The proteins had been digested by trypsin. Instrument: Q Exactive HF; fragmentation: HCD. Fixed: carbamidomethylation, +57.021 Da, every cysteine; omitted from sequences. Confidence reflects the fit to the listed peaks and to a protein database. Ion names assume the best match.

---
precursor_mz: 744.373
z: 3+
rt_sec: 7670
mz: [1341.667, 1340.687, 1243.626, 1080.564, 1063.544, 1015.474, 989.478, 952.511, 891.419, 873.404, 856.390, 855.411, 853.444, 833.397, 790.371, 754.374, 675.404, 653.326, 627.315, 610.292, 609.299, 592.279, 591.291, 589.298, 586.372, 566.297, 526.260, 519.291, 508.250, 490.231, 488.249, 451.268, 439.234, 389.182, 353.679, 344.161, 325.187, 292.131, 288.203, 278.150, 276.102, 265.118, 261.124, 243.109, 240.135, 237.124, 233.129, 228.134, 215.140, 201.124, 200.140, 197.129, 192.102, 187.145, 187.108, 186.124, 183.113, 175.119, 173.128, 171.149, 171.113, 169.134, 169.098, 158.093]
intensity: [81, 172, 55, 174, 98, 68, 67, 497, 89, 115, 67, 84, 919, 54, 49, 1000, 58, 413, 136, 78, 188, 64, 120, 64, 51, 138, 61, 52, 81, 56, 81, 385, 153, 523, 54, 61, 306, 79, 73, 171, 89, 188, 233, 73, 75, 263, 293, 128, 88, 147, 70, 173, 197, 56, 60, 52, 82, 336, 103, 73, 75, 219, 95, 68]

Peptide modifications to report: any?
Modifications to report: none.

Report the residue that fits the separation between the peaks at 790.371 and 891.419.
They sit 101.048 apart, and that matches threonine (T) (residue mass 101.048).

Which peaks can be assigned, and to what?
m/z 754.37: y(6)
m/z 853.44: y(7)
m/z 389.18: internal PYQ
m/z 952.51: y(8)
m/z 653.33: y(5)
m/z 451.27: y(3)
m/z 175.12: y(1)
m/z 325.19: internal PVQ
m/z 233.13: internal PY-CO
m/z 237.12: a(2)
m/z 261.12: internal PY
m/z 169.13: internal PV-CO
m/z 265.12: b(2)
m/z 1080.56: y(9)
m/z 197.13: internal PV
m/z 1340.69: y(11)
m/z 439.23: internal PVQN
m/z 201.12: internal VT
m/z 566.30: y(4)
m/z 228.13: internal VQ
m/z 873.40: b(8)-H2O
m/z 173.13: internal VT-CO
m/z 1063.54: y(9)-NH3
m/z 891.42: b(8)
m/z 183.11: internal VT-H2O
m/z 488.25: internal PYQV
m/z 292.13: internal YQ
m/z 243.11: internal QN
m/z 288.20: y(2)
m/z 200.14: internal VQ-CO
m/z 158.09: y(1)-NH3
m/z 589.30: b(5)
m/z 344.16: b(3)-H2O
m/z 526.26: internal PVQNS
m/z 490.23: internal TPYQ
m/z 1243.63: y(10)
m/z 790.37: b(7)

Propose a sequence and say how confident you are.
1) YTPVQNSTPYQVVTSDYIR (confidence 0.99)